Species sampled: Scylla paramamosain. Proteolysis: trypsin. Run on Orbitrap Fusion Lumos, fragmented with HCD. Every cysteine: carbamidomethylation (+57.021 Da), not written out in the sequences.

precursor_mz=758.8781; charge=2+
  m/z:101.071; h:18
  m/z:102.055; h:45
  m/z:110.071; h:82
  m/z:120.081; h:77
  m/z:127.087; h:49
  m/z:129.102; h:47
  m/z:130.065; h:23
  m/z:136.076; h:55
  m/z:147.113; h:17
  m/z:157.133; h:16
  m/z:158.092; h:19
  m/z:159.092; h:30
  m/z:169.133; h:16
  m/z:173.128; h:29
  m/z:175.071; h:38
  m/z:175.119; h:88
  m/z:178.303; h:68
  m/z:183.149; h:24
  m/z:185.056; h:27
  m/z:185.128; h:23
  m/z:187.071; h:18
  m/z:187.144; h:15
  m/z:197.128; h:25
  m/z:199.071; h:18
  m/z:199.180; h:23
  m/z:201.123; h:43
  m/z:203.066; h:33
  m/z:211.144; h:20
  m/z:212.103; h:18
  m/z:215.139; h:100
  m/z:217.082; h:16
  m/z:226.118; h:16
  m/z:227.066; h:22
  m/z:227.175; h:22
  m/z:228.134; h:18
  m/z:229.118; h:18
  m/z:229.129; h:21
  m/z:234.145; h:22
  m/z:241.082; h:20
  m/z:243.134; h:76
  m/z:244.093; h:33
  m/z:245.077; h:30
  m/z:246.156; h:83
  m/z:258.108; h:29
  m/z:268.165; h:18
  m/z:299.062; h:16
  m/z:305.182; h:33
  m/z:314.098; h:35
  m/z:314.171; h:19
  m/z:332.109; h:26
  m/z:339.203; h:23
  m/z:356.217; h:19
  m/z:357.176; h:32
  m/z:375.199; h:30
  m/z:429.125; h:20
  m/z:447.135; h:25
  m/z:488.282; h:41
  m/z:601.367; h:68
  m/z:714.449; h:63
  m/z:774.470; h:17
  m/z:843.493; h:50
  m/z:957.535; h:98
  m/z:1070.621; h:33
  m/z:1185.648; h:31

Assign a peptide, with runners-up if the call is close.
  DSEDLNEILLEAR	0.99

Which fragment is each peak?
102.055 immonium E; 158.092 y1-NH3; 175.071 a2; 175.119 y1; 185.056 b2-H2O; 203.066 b2; 229.129 y2-NH3; 246.156 y2; 314.098 b3-H2O; 314.171 internal LEA; 332.109 b3; 356.217 internal EIL; 357.176 internal LNE; 375.199 y3; 429.125 b4-H2O; 447.135 b4; 488.282 y4; 601.367 y5; 714.449 y6; 843.493 y7; 957.535 y8; 1070.621 y9; 1185.648 y10

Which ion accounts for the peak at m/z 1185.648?
The peak at m/z 1185.648 comes from y10, that is, the last 10 residues (DLNEILLEAR), charge 1+.